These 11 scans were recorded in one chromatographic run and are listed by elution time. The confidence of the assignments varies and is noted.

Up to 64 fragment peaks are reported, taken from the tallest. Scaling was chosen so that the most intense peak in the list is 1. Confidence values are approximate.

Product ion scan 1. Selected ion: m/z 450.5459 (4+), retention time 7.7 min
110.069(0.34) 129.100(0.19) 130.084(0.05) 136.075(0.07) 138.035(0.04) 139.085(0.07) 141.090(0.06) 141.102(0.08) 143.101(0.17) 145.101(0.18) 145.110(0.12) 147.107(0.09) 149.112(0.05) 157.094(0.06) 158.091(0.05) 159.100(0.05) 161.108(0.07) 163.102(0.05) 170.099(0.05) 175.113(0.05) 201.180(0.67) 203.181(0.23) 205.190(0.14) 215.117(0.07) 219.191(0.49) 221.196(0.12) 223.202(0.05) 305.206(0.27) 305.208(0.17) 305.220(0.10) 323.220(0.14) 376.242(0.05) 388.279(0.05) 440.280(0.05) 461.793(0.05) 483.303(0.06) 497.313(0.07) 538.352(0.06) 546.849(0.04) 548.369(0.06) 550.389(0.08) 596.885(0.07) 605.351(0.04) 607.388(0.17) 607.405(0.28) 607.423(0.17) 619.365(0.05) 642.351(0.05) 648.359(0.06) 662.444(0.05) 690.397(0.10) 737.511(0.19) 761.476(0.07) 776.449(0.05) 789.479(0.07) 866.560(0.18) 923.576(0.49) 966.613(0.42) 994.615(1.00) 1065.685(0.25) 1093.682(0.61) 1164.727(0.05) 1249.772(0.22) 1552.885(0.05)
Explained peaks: y2 = 550.39, b6(2+) = 596.89, y3 = 607.41, b1 = 737.51, b2 = 866.56, b3 = 923.58, a4 = 966.61, b4 = 994.62, a5 = 1065.69, b5 = 1093.68, b7 = 1249.77
Suggested sequence: (itraq8)-K(itraq8)EGAVVGVK(itraq8)
Conf.: 98%
Molecular formula: C60[13C]21H143N20[15N]3O21 | Precursor mass error: +5.6 ppm | Intensity explained: 39% | Protein match: Cysteine proteinase (Ahy_B06g085984, A0A444YW80)

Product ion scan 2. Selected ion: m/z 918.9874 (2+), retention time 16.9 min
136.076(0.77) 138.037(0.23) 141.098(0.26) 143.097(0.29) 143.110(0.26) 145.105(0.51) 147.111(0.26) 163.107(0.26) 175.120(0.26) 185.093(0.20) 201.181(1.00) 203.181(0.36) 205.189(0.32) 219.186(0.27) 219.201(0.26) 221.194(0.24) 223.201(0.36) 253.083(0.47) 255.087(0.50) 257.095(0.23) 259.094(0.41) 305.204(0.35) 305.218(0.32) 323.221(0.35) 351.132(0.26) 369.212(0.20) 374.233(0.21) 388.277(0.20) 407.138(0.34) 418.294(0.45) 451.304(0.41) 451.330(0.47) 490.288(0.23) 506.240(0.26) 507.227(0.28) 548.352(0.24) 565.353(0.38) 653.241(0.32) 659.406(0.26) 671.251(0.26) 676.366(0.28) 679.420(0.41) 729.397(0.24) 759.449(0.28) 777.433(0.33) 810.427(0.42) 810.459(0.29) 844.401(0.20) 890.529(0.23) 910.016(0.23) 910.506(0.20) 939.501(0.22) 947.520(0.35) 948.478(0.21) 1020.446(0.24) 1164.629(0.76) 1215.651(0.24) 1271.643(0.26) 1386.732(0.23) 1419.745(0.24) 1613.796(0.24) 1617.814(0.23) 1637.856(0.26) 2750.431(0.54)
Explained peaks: intact tag = 305.22, y1 = 451.33, y2-NH3 = 548.35, y4 = 679.42, b4 = 777.43, y5 = 810.46, b5 = 890.53, prec-H2O(2+) = 910.02, prec-NH3(2+) = 910.51, y6 = 947.52, b8 = 1215.65, b10 = 1386.73, y10 = 1419.75
Suggested sequence: (itraq8)-IEETLHMGGNK(itraq8)
Conf.: 90%
Molecular formula: C65[13C]14H133N21[15N]2O24S | Precursor mass error: -23.0 ppm | Intensity explained: 18% | Protein match: Uncharacterized protein (Ahy_A06g029141, A0A445CSM1)

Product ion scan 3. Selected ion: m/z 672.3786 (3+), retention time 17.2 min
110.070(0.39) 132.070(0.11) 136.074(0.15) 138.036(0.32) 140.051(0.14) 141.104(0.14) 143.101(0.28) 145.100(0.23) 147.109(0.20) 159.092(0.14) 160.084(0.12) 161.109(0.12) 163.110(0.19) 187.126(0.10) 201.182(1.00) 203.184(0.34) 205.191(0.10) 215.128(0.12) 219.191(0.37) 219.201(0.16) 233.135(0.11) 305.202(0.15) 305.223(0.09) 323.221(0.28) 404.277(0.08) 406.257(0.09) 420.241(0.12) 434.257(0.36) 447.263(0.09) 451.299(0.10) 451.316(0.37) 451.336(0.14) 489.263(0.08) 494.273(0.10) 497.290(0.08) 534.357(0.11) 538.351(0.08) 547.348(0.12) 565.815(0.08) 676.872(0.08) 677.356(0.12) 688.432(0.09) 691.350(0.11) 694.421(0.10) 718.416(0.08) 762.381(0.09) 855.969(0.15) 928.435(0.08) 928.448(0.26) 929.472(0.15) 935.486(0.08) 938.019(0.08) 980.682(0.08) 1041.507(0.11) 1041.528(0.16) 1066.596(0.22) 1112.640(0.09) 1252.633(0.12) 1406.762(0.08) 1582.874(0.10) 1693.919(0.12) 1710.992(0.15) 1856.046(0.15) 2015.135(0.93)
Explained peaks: a1 = 406.26, b1 = 434.26, y1 = 451.32, b2 = 547.35, b3 = 694.42, b6 = 1066.60, b8 = 1252.63
Suggested sequence: (itraq8)-EIFRTDGEQALK(itraq8)
Conf.: 45%
Other possibilities: (itraq8)-ELFRTDGEQALK(itraq8) - 45%
The sequence fits with Ile and with Leu.

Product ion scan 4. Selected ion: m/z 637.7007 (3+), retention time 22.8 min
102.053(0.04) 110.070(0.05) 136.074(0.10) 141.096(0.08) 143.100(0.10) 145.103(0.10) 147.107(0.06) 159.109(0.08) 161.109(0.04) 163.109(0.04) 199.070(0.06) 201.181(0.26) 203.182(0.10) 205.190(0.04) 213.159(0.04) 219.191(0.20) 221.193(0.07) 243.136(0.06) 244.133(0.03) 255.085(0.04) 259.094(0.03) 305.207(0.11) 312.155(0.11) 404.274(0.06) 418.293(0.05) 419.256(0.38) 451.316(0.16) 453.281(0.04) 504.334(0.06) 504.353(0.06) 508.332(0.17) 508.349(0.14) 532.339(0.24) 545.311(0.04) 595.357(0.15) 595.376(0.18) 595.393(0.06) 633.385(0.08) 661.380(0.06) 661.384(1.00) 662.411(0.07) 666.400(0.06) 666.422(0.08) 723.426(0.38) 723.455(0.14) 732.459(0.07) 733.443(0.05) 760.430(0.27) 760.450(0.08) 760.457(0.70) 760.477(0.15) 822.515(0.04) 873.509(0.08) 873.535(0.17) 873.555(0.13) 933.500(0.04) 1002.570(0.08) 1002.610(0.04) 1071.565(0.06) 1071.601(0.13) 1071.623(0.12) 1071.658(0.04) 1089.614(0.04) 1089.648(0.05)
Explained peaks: internal VI = 213.16, b1 = 419.26, y1 = 451.32, a2 = 504.35, y2 = 508.33, b2 = 532.34, y3 = 595.38, a3 = 633.39, b3 = 661.38, y4 = 666.40, y5 = 723.43, a4 = 732.46, b4 = 760.45, y6 = 822.52, b5 = 873.54, b6 = 1002.57, b7-H2O = 1071.60, b7 = 1089.61
Suggested sequence: (itraq8)-NLEVIESVGASGK(itraq8)
Conf.: 99%
Molecular formula: C69[13C]14H143N21[15N]2O27 | Precursor mass error: -6.9 ppm | Intensity explained: 43%

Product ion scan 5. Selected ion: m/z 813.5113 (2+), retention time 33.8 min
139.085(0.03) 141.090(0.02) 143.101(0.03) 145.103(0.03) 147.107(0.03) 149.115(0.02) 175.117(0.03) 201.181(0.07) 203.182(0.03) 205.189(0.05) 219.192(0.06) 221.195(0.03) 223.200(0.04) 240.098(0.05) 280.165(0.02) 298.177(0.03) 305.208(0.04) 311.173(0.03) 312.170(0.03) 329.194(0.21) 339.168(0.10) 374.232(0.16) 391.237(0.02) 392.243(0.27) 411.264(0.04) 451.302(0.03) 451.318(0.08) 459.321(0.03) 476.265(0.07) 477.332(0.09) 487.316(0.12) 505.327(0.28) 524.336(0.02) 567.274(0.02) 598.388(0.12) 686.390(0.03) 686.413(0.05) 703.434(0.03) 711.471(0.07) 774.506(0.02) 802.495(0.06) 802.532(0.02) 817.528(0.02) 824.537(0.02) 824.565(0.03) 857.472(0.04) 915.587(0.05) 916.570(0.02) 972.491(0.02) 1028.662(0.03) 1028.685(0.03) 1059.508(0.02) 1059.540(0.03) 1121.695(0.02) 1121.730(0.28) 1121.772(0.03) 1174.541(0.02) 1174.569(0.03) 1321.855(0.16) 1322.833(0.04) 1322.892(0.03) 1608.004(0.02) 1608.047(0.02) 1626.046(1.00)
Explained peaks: internal PTV-H2O = 280.17, internal PTV = 298.18, b1 = 392.24, y1 = 451.32, a2 = 477.33, b2-H2O = 487.32, b2 = 505.33, y2 = 598.39, b4 = 703.43, y3 = 711.47, a5 = 774.51, b5 = 802.50, y4 = 824.57, b6 = 915.59, b7 = 1028.66, y7 = 1121.73, prec = 1626.05
Suggested sequence: (itraq8)-SIPTVIIFK(itraq8)
Conf.: 99%
Molecular formula: C64[13C]14H132N16[15N]2O18 | Precursor mass error: -18.2 ppm | Intensity explained: 57% | Protein match: Thioredoxin domain-containing protein (Ahy_B08g092660, A0A444Y4E5)

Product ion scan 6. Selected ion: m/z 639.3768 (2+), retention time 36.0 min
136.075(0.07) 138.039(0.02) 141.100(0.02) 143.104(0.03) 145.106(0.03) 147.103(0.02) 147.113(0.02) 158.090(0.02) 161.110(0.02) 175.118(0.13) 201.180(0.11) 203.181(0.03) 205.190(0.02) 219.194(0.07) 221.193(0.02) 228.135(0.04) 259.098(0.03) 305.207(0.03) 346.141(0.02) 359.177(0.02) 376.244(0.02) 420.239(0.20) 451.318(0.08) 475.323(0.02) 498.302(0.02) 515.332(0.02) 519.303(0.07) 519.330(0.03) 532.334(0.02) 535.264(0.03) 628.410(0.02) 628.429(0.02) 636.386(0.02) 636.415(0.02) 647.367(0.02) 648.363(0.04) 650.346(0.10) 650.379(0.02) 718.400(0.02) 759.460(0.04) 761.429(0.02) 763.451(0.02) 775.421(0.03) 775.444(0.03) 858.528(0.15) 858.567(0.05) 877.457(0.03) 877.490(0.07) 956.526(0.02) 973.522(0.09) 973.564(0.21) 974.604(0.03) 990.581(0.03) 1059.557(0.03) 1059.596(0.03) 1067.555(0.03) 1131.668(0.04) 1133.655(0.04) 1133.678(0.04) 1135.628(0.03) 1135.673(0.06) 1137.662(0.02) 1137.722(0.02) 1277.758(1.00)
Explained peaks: y1-NH3 = 158.09, y1 = 175.12, internal MLN = 359.18, b1 = 420.24, y4-NH3 = 498.30, y4 = 515.33, b2 = 519.30, y5 = 628.41, b3 = 650.35, y6 = 759.46, y7 = 858.53, b5 = 877.49, b6-NH3 = 973.52, prec = 1277.76
Suggested sequence: (itraq8)-DVMLNLLR
Conf.: 99%
Molecular formula: C49[13C]7H100N15[15N]O15S | Precursor mass error: -7.0 ppm | Intensity explained: 53%

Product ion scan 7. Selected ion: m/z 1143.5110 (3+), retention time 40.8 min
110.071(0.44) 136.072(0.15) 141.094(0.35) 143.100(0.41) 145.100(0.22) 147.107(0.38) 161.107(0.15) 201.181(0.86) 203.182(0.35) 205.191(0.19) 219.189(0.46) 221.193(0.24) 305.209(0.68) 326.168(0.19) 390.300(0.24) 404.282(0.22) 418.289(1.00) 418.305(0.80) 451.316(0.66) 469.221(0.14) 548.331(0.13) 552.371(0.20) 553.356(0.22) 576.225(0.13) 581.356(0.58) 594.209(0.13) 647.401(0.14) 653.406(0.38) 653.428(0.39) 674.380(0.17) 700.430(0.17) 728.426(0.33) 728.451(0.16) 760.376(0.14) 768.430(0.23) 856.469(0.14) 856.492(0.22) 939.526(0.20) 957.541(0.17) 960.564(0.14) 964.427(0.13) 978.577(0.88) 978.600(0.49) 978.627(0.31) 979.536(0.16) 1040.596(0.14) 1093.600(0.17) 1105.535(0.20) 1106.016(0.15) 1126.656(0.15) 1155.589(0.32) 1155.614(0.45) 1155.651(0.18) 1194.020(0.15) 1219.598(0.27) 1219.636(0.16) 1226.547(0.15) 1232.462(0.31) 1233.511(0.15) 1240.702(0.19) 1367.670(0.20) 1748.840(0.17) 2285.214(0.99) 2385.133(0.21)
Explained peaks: imm. H = 110.07, intact tag = 305.21, internal DPL = 326.17, a1 = 390.30, b1 = 418.29, y1 = 451.32, y2 = 552.37, a2 = 553.36, b2 = 581.36, internal PDHED = 594.21, y3 = 653.41, a3 = 700.43, b3 = 728.43, y4 = 768.43, b4 = 856.49, b5-H2O = 939.53, b5 = 957.54, y6-H2O = 960.56, y6 = 978.58, y7 = 1093.60, y16(2+) = 1105.54, b7-CH4SO = 1155.59, b7 = 1219.60, b9-CH4SO = 1367.67
Suggested sequence: (itraq8)-LYFQTM(ox)DPDHEDNFDFDPLDTTK(itraq8)
Conf.: 99%
Molecular formula: C139[13C]14H222N34[15N]2O51S | Precursor mass error: -26.4 ppm | Intensity explained: 43% | Protein match: Catalase (Ahy_A08g037744, A0A445BRP0)

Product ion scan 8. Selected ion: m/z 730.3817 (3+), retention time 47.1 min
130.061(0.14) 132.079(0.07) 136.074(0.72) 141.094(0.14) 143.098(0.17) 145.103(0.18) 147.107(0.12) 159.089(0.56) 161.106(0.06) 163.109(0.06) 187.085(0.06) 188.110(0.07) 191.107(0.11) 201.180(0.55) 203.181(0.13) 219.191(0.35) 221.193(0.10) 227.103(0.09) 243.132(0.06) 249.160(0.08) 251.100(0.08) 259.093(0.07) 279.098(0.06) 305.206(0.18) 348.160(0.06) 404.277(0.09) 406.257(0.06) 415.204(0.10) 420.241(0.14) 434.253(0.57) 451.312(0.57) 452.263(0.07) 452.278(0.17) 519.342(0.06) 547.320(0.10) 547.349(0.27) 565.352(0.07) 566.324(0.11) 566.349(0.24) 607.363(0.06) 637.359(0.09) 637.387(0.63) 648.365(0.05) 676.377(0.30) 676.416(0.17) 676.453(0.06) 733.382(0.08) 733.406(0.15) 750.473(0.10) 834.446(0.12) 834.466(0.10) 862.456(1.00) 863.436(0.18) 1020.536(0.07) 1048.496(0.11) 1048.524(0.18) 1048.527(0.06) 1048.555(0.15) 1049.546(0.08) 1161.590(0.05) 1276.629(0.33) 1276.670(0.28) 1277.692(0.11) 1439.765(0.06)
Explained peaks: imm. Y = 136.07, internal LE = 243.13, internal DY = 279.10, a1 = 406.26, b1 = 434.25, y1 = 451.31, a2 = 519.34, b2 = 547.35, y2 = 566.35, y3 = 637.39, b3 = 676.38, b4 = 733.41, y4 = 750.47, a5 = 834.45, b5 = 862.46, a6 = 1020.54, b6 = 1048.52, b7 = 1161.59, b8 = 1276.63
Suggested sequence: (itraq8)-ELEGEWLDYIADK(itraq8)
Conf.: 99%
Molecular formula: C86[13C]14H153N21[15N]2O31 | Precursor mass error: -12.8 ppm | Intensity explained: 48%

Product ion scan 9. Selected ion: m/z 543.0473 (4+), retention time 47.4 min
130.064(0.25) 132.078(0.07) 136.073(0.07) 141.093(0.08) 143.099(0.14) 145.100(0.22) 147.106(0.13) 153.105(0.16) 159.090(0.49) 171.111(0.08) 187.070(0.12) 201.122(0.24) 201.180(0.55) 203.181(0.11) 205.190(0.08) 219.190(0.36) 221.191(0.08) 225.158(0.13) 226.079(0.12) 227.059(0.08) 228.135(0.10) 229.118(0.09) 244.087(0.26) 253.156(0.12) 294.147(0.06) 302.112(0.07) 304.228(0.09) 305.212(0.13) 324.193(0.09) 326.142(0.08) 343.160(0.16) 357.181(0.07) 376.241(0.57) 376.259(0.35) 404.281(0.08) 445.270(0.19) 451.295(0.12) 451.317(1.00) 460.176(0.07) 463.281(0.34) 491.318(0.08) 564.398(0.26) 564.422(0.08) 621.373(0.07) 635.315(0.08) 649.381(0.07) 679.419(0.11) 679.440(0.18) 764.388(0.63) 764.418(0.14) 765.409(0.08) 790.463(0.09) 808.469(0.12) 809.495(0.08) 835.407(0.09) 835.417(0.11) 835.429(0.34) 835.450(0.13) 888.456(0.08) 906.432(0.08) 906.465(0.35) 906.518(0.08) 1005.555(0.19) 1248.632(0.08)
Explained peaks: imm. W = 159.09, intact tag = 305.21, internal VQD = 343.16, b2-H2O = 445.27, y1 = 451.32, b2 = 463.28, y2 = 564.40, a3 = 621.37, y3 = 679.42, b4 = 764.39, y4-H2O = 790.46, y4 = 808.47, b5 = 835.43, b6-H2O = 888.46, b6 = 906.47, b9 = 1248.63
Suggested sequence: (itraq8)-ASWDAAVQDIEDLK(itraq8)
Conf.: 99%
Molecular formula: C82[13C]14H153N23[15N]2O31 | Precursor mass error: +1.2 ppm | Intensity explained: 40%

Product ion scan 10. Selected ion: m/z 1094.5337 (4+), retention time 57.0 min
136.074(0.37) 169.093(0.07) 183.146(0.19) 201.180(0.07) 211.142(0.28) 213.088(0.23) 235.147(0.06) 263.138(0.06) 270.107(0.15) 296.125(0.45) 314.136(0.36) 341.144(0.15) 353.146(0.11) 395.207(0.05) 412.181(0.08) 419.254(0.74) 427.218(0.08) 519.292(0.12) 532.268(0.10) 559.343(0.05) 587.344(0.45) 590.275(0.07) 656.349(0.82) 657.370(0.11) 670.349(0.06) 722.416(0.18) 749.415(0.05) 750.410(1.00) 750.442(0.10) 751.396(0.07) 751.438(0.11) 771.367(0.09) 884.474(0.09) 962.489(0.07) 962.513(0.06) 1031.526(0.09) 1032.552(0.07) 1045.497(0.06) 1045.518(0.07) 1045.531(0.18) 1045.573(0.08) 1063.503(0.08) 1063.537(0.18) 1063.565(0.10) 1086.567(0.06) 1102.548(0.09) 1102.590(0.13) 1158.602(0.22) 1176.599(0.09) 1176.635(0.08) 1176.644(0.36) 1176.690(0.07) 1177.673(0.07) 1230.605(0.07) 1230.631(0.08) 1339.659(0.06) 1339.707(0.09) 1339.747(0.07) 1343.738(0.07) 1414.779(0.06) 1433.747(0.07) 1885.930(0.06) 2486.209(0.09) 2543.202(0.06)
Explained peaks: imm. Y = 136.07, internal PD = 213.09, internal YV = 263.14, internal GPD = 270.11, internal PDT-H2O = 296.13, internal PDT = 314.14, internal PDQ = 341.14, internal HGTV = 395.21, internal PDQA = 412.18, b1 = 419.25, internal PDTL = 427.22, y5 = 519.29, a3 = 559.34, b3 = 587.34, y6 = 656.35, a4 = 722.42, b4 = 750.41, y7 = 771.37, y8 = 884.47, b6 = 962.49, y9 = 1031.53, b7-H2O = 1045.53, b7 = 1063.54, y10 = 1102.55, b8-H2O = 1158.60, b8 = 1176.64, y11 = 1230.63, b9 = 1339.71, y27(2+) = 1433.75, y17 = 1885.93, y23 = 2486.21, y24 = 2543.20
Suggested sequence: (itraq8)-NPAYPDTLYVAPLIGPDTVSTMPDQALQAFIDHGTVSR
Conf.: 90%
Molecular formula: C189[13C]7H304N49[15N]O61S | Precursor mass error: -24.9 ppm | Intensity explained: 69% | Protein match: Uncharacterized protein (Ahy_A04g017076, A0A445D9V9)

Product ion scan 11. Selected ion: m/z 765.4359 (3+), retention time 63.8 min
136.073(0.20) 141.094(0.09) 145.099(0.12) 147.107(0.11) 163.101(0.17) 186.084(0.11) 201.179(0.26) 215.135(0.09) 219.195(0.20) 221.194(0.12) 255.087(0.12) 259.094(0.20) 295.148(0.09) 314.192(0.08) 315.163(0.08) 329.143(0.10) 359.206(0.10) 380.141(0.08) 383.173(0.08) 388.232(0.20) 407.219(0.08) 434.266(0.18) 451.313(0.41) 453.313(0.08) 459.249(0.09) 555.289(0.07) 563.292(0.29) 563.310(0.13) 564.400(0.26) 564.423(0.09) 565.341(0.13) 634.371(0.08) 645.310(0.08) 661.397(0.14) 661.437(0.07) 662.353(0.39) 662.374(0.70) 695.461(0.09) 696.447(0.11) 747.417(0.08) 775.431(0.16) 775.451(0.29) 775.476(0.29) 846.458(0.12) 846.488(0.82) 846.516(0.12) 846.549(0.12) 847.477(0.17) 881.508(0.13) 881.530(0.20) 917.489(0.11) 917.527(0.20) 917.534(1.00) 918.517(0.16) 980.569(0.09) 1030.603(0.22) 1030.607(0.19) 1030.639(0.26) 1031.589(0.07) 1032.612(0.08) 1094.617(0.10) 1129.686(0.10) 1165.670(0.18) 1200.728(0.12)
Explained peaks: internal NVD = 329.14, y1 = 451.31, b2 = 563.29, y2 = 564.40, a3 = 634.37, b3 = 662.37, b4 = 775.45, b5 = 846.49, y5 = 881.51, b6 = 917.53, y6 = 980.57, b7 = 1030.61, y7 = 1094.62, b8 = 1129.69, y8 = 1165.67, b9 = 1200.73
Suggested sequence: (itraq8)-EEVIAALVANVDAMIK(itraq8)
Conf.: 99%
Molecular formula: C88[13C]14H176N24[15N]2O30S | Precursor mass error: -13.9 ppm | Intensity explained: 36%

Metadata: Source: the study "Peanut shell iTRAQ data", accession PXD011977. The specimen is from Arachis hypogaea. Protein digestion was performed with trypsin. Measurements were performed with TripleTOF 5600 as the instrument.